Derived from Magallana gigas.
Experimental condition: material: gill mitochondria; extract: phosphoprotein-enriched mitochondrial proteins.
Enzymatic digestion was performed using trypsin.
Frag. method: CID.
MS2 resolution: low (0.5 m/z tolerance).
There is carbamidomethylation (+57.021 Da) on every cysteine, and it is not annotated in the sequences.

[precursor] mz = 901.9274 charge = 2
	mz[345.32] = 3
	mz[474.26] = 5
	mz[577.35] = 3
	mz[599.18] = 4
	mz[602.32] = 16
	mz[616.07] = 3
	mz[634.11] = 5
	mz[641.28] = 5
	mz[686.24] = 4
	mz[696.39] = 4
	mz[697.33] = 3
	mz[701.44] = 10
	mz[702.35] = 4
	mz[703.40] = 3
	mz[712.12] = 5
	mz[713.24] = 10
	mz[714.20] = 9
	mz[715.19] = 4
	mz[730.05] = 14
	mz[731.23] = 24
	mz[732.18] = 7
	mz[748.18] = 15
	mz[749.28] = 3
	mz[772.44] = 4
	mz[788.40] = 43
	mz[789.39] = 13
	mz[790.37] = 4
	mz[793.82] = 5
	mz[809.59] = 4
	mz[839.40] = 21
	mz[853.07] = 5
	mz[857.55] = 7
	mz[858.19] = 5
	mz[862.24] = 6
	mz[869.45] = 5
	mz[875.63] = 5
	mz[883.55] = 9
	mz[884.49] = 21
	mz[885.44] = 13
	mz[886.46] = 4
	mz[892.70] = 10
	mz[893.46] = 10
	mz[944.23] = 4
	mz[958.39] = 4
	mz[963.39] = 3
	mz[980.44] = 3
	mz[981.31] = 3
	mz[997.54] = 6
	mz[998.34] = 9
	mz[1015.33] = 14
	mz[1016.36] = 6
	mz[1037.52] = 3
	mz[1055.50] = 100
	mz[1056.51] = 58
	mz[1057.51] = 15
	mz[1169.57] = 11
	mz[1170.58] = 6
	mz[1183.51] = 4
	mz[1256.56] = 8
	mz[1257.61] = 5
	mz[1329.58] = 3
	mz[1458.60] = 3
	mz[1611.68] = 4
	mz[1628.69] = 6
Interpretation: TDESNSNPGLSVQEAVR
Est. probability: 99%
Formula: C72H119N23O31
Theoretical neutral mass: 1801.8442 Da
Explained intensity: 70%
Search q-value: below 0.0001
Measured neutral mass: 1801.840 Da
Stretches of unproven order: T1-D2, E3-N5, G9-L10, A15-V16
Marked peaks: 1055.50 = y10; 1056.51 = y10+i; 788.40 = y7; 731.23 = b7-NH3; 884.49 = y8-NH3; 602.32 = y5; 748.18 = b7; 1015.33 = b10; 789.39 = y7+i; 885.44 = y8-NH3+i; 1169.57 = y11; 892.70 = precursor-H2O^2; 701.44 = y6; 998.34 = b10-NH3; 1256.56 = y12; 732.18 = b7-NH3+i; 1170.58 = y11+i; 1628.69 = b16; 1016.36 = b10+i; 1257.61 = y12+i; 793.82 = y15^2; 474.26 = y4; 634.11 = b6; 702.35 = y6+i; 958.39 = y9; 1611.68 = b16-NH3; 1183.51 = b12-H2O; 749.28 = b7+i; 1458.60 = b14; 616.07 = b6-H2O; 1037.52 = y10-H2O; 1329.58 = b13